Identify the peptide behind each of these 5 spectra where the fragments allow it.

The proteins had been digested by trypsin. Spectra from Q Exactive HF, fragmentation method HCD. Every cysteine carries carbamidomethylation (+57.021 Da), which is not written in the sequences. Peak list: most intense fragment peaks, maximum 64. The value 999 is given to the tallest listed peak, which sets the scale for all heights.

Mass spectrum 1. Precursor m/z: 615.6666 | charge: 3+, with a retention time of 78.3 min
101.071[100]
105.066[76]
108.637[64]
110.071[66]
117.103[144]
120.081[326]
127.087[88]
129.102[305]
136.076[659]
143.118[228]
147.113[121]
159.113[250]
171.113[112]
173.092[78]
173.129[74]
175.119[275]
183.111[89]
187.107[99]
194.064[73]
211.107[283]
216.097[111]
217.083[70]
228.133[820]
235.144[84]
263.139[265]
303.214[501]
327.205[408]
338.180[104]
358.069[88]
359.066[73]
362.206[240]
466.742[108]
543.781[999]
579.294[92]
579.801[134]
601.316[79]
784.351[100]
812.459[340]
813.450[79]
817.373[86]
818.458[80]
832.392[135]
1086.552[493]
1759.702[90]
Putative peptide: VQVVYVAPGN[Deamidated]GGTALDKR - medium
Explained peaks:
101.071[100] = Imm-Q
105.066[76] = n/a
108.637[64] = n/a
110.071[66] = n/a
117.103[144] = n/a
120.081[326] = n/a
127.087[88] = n/a
129.102[305] = n/a
136.076[659] = Imm-Y
143.118[228] = internal VA-28
147.113[121] = n/a
159.113[250] = n/a
171.113[112] = internal VA
173.092[78] = internal TA
173.129[74] = n/a
175.119[275] = y1
183.111[89] = n/a
187.107[99] = n/a
194.064[73] = n/a
211.107[283] = b2-17
216.097[111] = internal GGT
217.083[70] = n/a
228.133[820] = b2
235.144[84] = internal VY-28
263.139[265] = internal VY
303.214[501] = y2
327.205[408] = b3
338.180[104] = n/a
358.069[88] = n/a
359.066[73] = n/a
362.206[240] = internal VVY
466.742[108] = y9(2+)
543.781[999] = y11(2+)
579.294[92] = y12(2+)
579.801[134] = n/a
601.316[79] = n/a
784.351[100] = n/a
812.459[340] = n/a
813.450[79] = n/a
817.373[86] = n/a
818.458[80] = n/a
832.392[135] = n/a
1086.552[493] = y11
1759.702[90] = n/a

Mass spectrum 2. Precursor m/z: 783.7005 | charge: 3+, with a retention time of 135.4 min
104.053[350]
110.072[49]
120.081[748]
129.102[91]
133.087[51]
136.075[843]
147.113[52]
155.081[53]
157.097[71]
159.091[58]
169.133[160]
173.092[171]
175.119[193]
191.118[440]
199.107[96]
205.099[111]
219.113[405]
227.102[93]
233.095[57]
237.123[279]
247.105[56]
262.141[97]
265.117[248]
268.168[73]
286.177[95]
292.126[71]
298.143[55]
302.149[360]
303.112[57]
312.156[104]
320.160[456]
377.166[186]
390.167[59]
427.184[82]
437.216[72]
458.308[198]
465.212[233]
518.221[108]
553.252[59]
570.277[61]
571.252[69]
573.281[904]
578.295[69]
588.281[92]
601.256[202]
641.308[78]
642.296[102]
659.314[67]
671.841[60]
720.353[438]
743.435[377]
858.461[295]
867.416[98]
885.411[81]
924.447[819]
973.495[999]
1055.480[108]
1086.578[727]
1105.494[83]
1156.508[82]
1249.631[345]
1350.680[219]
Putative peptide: ATIGNMAPEYGATM[Oxidation]GFFPVDDK as its M+1 isotope - fairly high
Elemental formula: C104H154N24O34S2 | Backbone bonds with an ion: 13 of 21
Explained peaks:
104.053[350] = Imm-M
110.072[49] = n/a
120.081[748] = Imm-F
129.102[91] = y1-18
133.087[51] = n/a
136.075[843] = Imm-Y
147.113[52] = y1
155.081[53] = b2-18
157.097[71] = n/a
159.091[58] = n/a
169.133[160] = n/a
173.092[171] = b2
175.119[193] = n/a
191.118[440] = n/a
199.107[96] = internal PE-28
205.099[111] = n/a
219.113[405] = n/a
227.102[93] = internal PE
233.095[57] = n/a
237.123[279] = n/a
247.105[56] = n/a
262.141[97] = y2
265.117[248] = n/a
268.168[73] = b3-18
286.177[95] = b3
292.126[71] = internal YGA
298.143[55] = n/a
302.149[360] = n/a
303.112[57] = internal GNM
312.156[104] = internal PVD
320.160[456] = n/a
377.166[186] = y3
390.167[59] = internal PEY
427.184[82] = internal PVDD
437.216[72] = n/a
458.308[198] = n/a
465.212[233] = n/a
518.221[108] = internal PEYGA
553.252[59] = n/a
570.277[61] = b6-18
571.252[69] = b6-17
573.281[904] = y5
578.295[69] = n/a
588.281[92] = b6
601.256[202] = n/a
641.308[78] = b7-18
642.296[102] = b7-17
659.314[67] = b7
671.841[60] = n/a
720.353[438] = y6
743.435[377] = n/a
858.461[295] = n/a
867.416[98] = y7
885.411[81] = b9
924.447[819] = y8
973.495[999] = n/a
1055.480[108] = n/a
1086.578[727] = n/a
1105.494[83] = b11
1156.508[82] = n/a
1249.631[345] = n/a
1350.680[219] = n/a

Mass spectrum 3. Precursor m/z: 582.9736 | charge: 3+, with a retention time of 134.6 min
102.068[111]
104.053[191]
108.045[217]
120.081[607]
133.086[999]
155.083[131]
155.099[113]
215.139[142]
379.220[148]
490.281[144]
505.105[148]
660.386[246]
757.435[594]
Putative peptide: EIAIAETEMPGLMAIR as its M+2 isotope - low
Explained peaks:
102.068[111] = n/a
104.053[191] = Imm-M
108.045[217] = n/a
120.081[607] = n/a
133.086[999] = n/a
155.083[131] = n/a
155.099[113] = n/a
215.139[142] = a2
379.220[148] = y7(2+)
490.281[144] = y4
505.105[148] = n/a
660.386[246] = y6
757.435[594] = y7

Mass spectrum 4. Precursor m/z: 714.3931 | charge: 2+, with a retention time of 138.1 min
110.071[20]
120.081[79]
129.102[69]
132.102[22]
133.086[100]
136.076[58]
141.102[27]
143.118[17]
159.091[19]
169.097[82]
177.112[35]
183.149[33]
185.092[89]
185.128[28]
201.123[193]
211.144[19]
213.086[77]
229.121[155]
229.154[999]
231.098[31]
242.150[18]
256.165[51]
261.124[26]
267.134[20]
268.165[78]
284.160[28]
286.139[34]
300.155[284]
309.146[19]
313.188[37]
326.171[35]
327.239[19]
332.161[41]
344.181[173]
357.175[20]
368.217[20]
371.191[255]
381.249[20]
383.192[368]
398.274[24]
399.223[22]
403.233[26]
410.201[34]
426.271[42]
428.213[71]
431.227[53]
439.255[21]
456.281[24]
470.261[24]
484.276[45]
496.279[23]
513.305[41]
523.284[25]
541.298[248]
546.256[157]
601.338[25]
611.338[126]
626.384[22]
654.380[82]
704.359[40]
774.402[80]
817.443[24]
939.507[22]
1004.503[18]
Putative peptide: DIAALGIYPAVDPL - high
Elemental formula: C67H106N14O20 | Error: +0.6 ppm | Backbone bonds with an ion: 10 of 13
Explained peaks:
110.071[20] = n/a
120.081[79] = n/a
129.102[69] = n/a
132.102[22] = y1
133.086[100] = n/a
136.076[58] = Imm-Y
141.102[27] = internal PA-28
143.118[17] = n/a
159.091[19] = n/a
169.097[82] = internal PA
177.112[35] = n/a
183.149[33] = n/a
185.092[89] = internal DP-28
185.128[28] = internal IA
201.123[193] = a2
211.144[19] = y2-18
213.086[77] = internal DP
229.121[155] = b2
229.154[999] = y2
231.098[31] = n/a
242.150[18] = internal ALG
256.165[51] = internal IAA
261.124[26] = internal YP
267.134[20] = n/a
268.165[78] = internal PAV
284.160[28] = n/a
286.139[34] = internal AVD
300.155[284] = b3
309.146[19] = n/a
313.188[37] = internal AALG
326.171[35] = y3-18
327.239[19] = n/a
332.161[41] = internal YPA
344.181[173] = y3
357.175[20] = n/a
368.217[20] = n/a
371.191[255] = b4
381.249[20] = n/a
383.192[368] = internal PAVD
398.274[24] = n/a
399.223[22] = n/a
403.233[26] = n/a
410.201[34] = n/a
426.271[42] = n/a
428.213[71] = n/a
431.227[53] = internal GIYP
439.255[21] = n/a
456.281[24] = a5
470.261[24] = n/a
484.276[45] = b5
496.279[23] = y5-18
513.305[41] = a6
523.284[25] = b6-18
541.298[248] = b6
546.256[157] = n/a
601.338[25] = n/a
611.338[126] = y6
626.384[22] = a7
654.380[82] = b7
704.359[40] = n/a
774.402[80] = y7
817.443[24] = b8
939.507[22] = n/a
1004.503[18] = n/a

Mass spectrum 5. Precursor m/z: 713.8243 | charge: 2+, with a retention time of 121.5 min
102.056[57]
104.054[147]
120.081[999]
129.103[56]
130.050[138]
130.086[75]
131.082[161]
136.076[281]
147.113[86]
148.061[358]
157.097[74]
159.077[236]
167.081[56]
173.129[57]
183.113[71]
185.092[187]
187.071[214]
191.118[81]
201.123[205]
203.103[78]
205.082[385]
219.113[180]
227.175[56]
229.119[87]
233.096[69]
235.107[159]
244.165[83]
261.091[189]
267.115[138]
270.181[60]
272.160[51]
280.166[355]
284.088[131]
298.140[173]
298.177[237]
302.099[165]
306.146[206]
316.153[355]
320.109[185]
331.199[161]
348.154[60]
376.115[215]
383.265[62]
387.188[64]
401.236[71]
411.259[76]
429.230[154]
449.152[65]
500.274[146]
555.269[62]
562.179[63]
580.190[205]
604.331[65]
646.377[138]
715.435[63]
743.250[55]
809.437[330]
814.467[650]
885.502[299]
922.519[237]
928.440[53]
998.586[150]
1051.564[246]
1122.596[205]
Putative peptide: TTPSIIAYMEDGE - high
Elemental formula: C61H95N13O24S | Error: +0.5 ppm | Backbone bonds with an ion: 9 of 12
Explained peaks:
102.056[57] = Imm-E
104.054[147] = Imm-M
120.081[999] = n/a
129.103[56] = n/a
130.050[138] = y1-18
130.086[75] = n/a
131.082[161] = n/a
136.076[281] = Imm-Y
147.113[86] = n/a
148.061[358] = y1
157.097[74] = n/a
159.077[236] = n/a
167.081[56] = n/a
173.129[57] = n/a
183.113[71] = n/a
185.092[187] = b2-18
187.071[214] = y2-18
191.118[81] = n/a
201.123[205] = n/a
203.103[78] = b2
205.082[385] = y2
219.113[180] = n/a
227.175[56] = n/a
229.119[87] = n/a
233.096[69] = n/a
235.107[159] = n/a
244.165[83] = n/a
261.091[189] = n/a
267.115[138] = n/a
270.181[60] = n/a
272.160[51] = a3
280.166[355] = internal PSI-18
284.088[131] = n/a
298.140[173] = n/a
298.177[237] = internal PSI
302.099[165] = y3-18
306.146[206] = n/a
316.153[355] = n/a
320.109[185] = y3
331.199[161] = n/a
348.154[60] = n/a
376.115[215] = internal MED
383.265[62] = n/a
387.188[64] = b4
401.236[71] = n/a
411.259[76] = internal PSII
429.230[154] = n/a
449.152[65] = y4
500.274[146] = b5
555.269[62] = n/a
562.179[63] = y5-18
580.190[205] = y5
604.331[65] = n/a
646.377[138] = n/a
715.435[63] = n/a
743.250[55] = y6
809.437[330] = n/a
814.467[650] = n/a
885.502[299] = n/a
922.519[237] = n/a
928.440[53] = n/a
998.586[150] = n/a
1051.564[246] = n/a
1122.596[205] = n/a